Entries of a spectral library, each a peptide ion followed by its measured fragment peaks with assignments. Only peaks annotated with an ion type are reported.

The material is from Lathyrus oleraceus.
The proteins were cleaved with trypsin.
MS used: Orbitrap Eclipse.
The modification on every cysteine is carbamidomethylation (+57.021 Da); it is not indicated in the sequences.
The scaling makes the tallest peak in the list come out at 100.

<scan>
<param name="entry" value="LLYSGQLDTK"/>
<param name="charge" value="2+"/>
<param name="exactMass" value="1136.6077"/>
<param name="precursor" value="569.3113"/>
<mzs>84.044 86.096 101.071 129.102 130.086 136.075 147.113 186.087 199.180 223.108 227.176 230.150 248.161 249.160 251.103 273.120 277.155 345.176 363.188 386.204 390.239 414.199 436.183 447.223 456.227 458.259 476.272 503.765 586.320 587.303 604.331 643.342 661.352 730.373 748.384 893.436 894.424 911.447 1024.530</mzs>
<intensities>1 21 1 3 1 26 3 2 78 5 26 2 15 5 5 4 2 1 11 3 2 2 5 1 3 1 10 1 1 1 3 1 25 3 53 9 2 100 11</intensities>
<annotation>"immonium Q-NH3" "immonium L/I" "immonium Q" "y1-H2O" "y1-NH3" "immonium Y" "y1" "int(GQ)" "a2" "int(YS-CO)" "b2" "y2-H2O" "y2" "int(LY-CO)" "int(YS)" "int(SGQ)" "int(LY)" "y3-H2O" "y3" "int(SGQL)" "b3" "int(GQLD)" "int(YSGQ)" "y8-H2O^2" "y8^2" "y4-H2O" "y4" "y9-H2O^2" "y5-H2O" "y5-NH3" "y5" "y6-H2O" "y6" "y7-H2O" "y7" "y8-H2O" "y8-NH3" "y8" "y9"</annotation>
</scan>
Match probability: 99%

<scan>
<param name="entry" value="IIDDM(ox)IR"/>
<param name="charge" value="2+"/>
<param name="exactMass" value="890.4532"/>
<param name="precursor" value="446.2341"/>
<mzs>86.096 158.092 175.119 199.180 227.176 271.176 288.203 371.240 378.097 435.238 486.267 550.265 601.293 647.286 648.266 665.291 714.377 778.375</mzs>
<intensities>100 2 10 44 4 2 3 15 3 6 15 11 75 2 1 50 30 18</intensities>
<annotation>"immonium L/I" "y1-NH3" "y1" "a2" "b2" "y2-NH3" "y2" "y3-CH4SO" "int(DDM(ox))" "y3" "y4-CH4SO" "y4" "y5-CH4SO" "y5-H2O" "y5-NH3" "y5" "y6-CH4SO" "y6"</annotation>
</scan>
Match probability: 99%

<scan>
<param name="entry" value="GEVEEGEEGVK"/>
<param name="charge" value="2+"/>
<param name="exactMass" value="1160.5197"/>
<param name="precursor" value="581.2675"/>
<mzs>84.044 84.081 102.055 129.102 130.086 147.113 159.076 187.072 201.124 229.119 241.083 246.182 258.146 259.093 286.141 298.105 303.204 316.115 358.164 373.137 387.190 397.172 414.237 415.185 432.247 445.160 488.237 561.292 601.245 618.312 712.279 729.344 730.293 747.355 858.388 876.398 975.466</mzs>
<intensities>4 5 5 11 7 14 43 54 21 23 6 8 3 4 16 9 22 10 4 3 4 3 5 6 18 3 5 5 3 59 3 17 4 85 25 100 38</intensities>
<annotation>"immonium E-H2O" "immonium K-NH3" "immonium E" "y1-H2O" "y1-NH3" "y1" "a2" "b2" "int(EV-CO)" "int(EV)" "int(EE-H2O)" "y2" "a3" "int(EE)" "b3" "int(EEG-H2O)" "y3" "int(EEG)" "int(EVE)" "int(GEEG)" "a4" "b4-H2O" "y4-H2O" "b4" "y4" "int(EEGE)" "y9^2" "y5" "b6" "y6" "b7-H2O" "y7-H2O" "b7" "y7" "y8-H2O" "y8" "y9"</annotation>
</scan>
Match probability: 99%

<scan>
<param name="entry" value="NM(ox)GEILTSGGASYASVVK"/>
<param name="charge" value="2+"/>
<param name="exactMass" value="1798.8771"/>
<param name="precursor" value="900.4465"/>
<mzs>147.113 198.087 205.064 245.059 246.181 255.109 262.085 300.156 319.107 334.107 345.251 384.152 420.155 430.139 431.125 432.282 447.191 448.150 497.237 503.320 533.241 544.210 561.236 610.319 646.325 657.297 666.382 674.320 753.413 758.347 775.370 881.470 891.940 938.494 939.497 1025.527 1026.530 1108.564 1109.568 1126.574 1239.659 1352.742 1538.806</mzs>
<intensities>6 10 7 9 14 8 82 6 20 14 7 7 19 7 16 20 8 100 7 15 16 16 36 8 7 11 8 12 14 7 6 10 7 43 43 61 77 6 7 85 59 17 9</intensities>
<annotation>"y1" "b2-CH4SO" "int(M(ox)G)" "b2-NH3" "y2" "b3-CH4SO" "b2" "int(GEI)" "b3" "int(M(ox)GE)" "y3" "b4-CH4SO" "a4" "b4-H2O" "b4-NH3" "y4" "int(M(ox)GEI)" "b4" "b5-CH4SO" "y5" "a5" "b5-NH3" "b5" "b6-CH4SO" "a6" "b6-NH3" "y6" "b6" "y7" "b7-NH3" "b7" "y9" "precursor-NH3^2" "y10" "y10 isotope" "y11" "y11 isotope" "y12-H2O" "y12-H2O isotope" "y12" "y13" "y14" "y16"</annotation>
</scan>
Match probability: 99%